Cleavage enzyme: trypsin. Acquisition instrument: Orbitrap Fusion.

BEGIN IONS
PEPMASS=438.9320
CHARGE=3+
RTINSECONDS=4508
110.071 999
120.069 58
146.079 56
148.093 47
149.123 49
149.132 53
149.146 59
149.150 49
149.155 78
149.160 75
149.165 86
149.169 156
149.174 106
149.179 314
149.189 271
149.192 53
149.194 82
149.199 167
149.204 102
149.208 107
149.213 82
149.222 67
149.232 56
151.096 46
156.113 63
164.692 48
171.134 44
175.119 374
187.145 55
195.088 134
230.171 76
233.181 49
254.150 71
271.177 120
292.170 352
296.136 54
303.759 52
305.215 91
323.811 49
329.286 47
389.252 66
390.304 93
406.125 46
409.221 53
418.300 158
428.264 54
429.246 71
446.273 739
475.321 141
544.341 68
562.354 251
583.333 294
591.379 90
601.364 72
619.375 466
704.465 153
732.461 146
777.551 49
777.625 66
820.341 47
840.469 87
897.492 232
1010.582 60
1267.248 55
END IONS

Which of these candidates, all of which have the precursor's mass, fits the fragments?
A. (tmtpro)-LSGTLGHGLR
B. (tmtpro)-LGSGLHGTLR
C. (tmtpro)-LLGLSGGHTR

Candidate B: (tmtpro)-LGSGLHGTLR.

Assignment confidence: almost certain
Peaks accounted for:
imm(H) 110.071
y1 175.119
int(HG) 195.088
y2-NH3 271.177
y5++ 292.170
int(HGT) 296.136
cleaved tag 305.215
y3 389.252
a1 390.304
int(LHGT) 409.221
b1 418.300
y4-H2O 428.264
y4-NH3 429.246
y4 446.273
b2 475.321
b3-H2O 544.341
b3 562.354
y5 583.333
a4 591.379
b4-H2O 601.364
b4 619.375
a5 704.465
b5 732.461
y8 840.469
y9 897.492